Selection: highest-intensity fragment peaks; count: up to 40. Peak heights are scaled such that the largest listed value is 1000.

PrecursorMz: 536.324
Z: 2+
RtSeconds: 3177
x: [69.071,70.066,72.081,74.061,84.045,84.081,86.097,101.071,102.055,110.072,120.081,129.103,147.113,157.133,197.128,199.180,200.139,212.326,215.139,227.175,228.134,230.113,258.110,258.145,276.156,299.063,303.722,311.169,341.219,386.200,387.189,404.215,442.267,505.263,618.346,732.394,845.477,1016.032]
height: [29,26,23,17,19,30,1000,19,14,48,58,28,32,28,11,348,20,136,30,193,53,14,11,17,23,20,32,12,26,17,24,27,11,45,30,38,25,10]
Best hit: ILINLTQEK
Assignment confidence: 99%
Alternative assignments: none close
Calculated monoisotopic mass: 1070.6336 Da
Share of listed intensity explained: 83%
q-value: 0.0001
What each peak is: 147.113 is y1; 276.156 is y2; 404.215 is y3; 505.263 is y4; 618.346 is y5; 732.394 is y6; 845.477 is y7; 227.175 is b2; 129.103 is y1-H2O; 258.145 is y2-H2O; 386.200 is y3-H2O; 387.189 is y3-NH3; 199.180 is a2; 197.128 is int(LT-H2O); 200.139 is int(IN-CO); 215.139 is int(LT); 228.134 is int(IN); 230.113 is int(TQ); 258.110 is int(QE); 341.219 is int(LIN); 442.267 is int(INLT); 74.061 is immonium T; 84.045 is immonium E-H2O; 84.081 is immonium K-NH3; 86.097 is immonium L/I; 101.071 is immonium Q; 102.055 is immonium E

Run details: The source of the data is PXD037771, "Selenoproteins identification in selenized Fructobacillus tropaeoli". Sample: Fructobacillus tropaeoli. Sample details: strain: CRL 2034; material: cell-free extract; medium: MRSf; time: 24 h growth; extract: size-exclusion chromatography selenium peak fraction, trypsin digest. Proteolysis: trypsin. Instrument used: Q Exactive HF. Fragmentation used: HCD.